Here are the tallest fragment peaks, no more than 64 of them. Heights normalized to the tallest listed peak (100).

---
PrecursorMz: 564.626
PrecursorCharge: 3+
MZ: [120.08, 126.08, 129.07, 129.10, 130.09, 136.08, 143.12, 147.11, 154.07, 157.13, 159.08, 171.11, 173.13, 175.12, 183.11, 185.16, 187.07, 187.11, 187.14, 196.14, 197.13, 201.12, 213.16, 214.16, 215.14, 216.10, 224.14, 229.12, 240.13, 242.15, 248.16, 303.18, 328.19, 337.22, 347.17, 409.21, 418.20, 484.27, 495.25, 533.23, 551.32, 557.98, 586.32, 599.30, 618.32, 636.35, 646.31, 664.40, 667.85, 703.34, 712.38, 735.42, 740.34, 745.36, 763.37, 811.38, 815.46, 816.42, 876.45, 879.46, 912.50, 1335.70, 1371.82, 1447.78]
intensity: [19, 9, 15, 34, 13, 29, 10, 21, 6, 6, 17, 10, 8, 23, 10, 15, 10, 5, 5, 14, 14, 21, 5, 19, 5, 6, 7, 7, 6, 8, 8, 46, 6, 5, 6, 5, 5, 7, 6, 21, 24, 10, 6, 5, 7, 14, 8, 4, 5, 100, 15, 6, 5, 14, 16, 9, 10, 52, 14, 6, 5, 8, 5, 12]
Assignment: AM(ox)KVDTTILGLDDQR [confident]
Formula: C70H122N20O26S
Calculated monoisotopic mass: 1690.8560 Da
Bonds covered: 9 of 14
Observed mass: 1690.856 Da
Ion assignments:
175.12,y1
303.18,y2
347.17,b3
418.20,y3
533.23,y4
646.31,y5
703.34,y6
745.36,b7-H2O
763.37,b7
816.42,y7
876.45,b8

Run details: Material from Arabidopsis thaliana was analysed. Sample details: material: seedlings; time: 14 days; extract: anti-GFP co-immunoprecipitate. Digest: trypsin. Instrument | Q Exactive. The peak lists were processed by MaxQuant, which moves fragments of known charge to their 1+ m/z.